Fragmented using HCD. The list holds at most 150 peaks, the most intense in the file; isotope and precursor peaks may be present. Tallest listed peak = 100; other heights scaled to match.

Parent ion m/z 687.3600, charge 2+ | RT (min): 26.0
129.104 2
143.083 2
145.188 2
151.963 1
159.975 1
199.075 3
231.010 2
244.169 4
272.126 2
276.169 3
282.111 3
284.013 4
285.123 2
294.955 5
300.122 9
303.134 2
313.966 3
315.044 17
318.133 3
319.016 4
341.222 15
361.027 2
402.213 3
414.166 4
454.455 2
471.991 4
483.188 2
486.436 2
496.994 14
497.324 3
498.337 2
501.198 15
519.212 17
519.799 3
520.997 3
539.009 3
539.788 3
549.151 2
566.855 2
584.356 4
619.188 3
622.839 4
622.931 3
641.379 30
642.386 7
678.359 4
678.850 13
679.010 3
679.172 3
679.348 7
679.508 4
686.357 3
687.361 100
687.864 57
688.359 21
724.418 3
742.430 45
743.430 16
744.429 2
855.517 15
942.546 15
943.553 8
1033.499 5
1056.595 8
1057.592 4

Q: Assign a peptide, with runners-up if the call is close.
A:
1. (ac)-SSTNSLTGSRPPK (near certain, 99%)

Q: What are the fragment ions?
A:
- y1-H2O, 129.104
- b2-H2O, 199.075
- y2, 244.169
- STN-H2O internal, 285.123
- b3-H2O, 300.122
- STN internal, 303.134
- b3, 318.133
- y3, 341.222
- TGSR internal, 402.213
- b4-H2O, 414.166
- y4, 497.324
- b5-H2O, 501.198
- b5, 519.212
- y10-H2O++, 519.799
- y5, 584.356
- y12++, 622.839
- y6, 641.379
- y6 13C, 642.386
- precursor-H2O++, 678.359
- precursor-NH3++, 678.850
- precursor-NH3++ 13C, 679.348
- precursor++, 687.361
- precursor++ 13C, 687.864
- y7-H2O, 724.418
- y7, 742.430
- y7 13C, 743.430
- y7 13C2, 744.429
- y8, 855.517
- y9, 942.546
- y9 13C, 943.553
- b10, 1033.499
- y10, 1056.595
- y10 13C, 1057.592

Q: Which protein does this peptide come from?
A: Early estrogen-induced gene 1 protein (EEIG1, Q5T9C2), residues 185 to 197.

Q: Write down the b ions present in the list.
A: b3, b5 and b10.

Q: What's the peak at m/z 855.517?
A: At m/z 855.517: y8, corresponding to the last 8 residues (LTGSRPPK), charge 1+.